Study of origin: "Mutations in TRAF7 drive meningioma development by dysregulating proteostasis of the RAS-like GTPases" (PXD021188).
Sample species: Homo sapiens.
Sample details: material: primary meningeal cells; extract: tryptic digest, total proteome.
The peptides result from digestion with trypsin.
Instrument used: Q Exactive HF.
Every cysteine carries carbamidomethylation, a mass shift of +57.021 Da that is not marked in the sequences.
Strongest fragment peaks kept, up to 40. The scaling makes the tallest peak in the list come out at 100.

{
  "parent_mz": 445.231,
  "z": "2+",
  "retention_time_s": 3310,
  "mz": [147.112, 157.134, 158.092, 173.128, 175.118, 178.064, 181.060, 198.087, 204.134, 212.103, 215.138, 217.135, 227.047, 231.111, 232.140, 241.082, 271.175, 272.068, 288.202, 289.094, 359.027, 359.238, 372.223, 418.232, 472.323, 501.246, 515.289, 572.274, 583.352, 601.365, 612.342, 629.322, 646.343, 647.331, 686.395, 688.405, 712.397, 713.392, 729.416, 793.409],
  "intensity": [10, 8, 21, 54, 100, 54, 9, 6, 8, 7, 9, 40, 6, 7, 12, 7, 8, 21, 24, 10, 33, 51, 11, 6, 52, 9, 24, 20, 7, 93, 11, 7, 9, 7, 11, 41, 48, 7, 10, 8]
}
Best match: CQELALR
Confidence: 0.99
Mods: only the fixed ones
Formula: C36H64N12O12S
Intensity explained: 50%
Bonds covered: 6 of 6
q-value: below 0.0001
Protein: Transcriptional coactivator YAP1 (YAP1, P46937)
Location: 343-349
Neutral mass: 888.447 Da
Fragment ions: 158.092 y1-NH3, 175.118 y1, 271.175 y2-NH3, 272.068 b2-NH3, 288.202 y2, 289.094 b2, 359.238 y3, 472.323 y4, 583.352 y5-H2O, 601.365 y5, 712.397 y6-NH3, 729.416 y6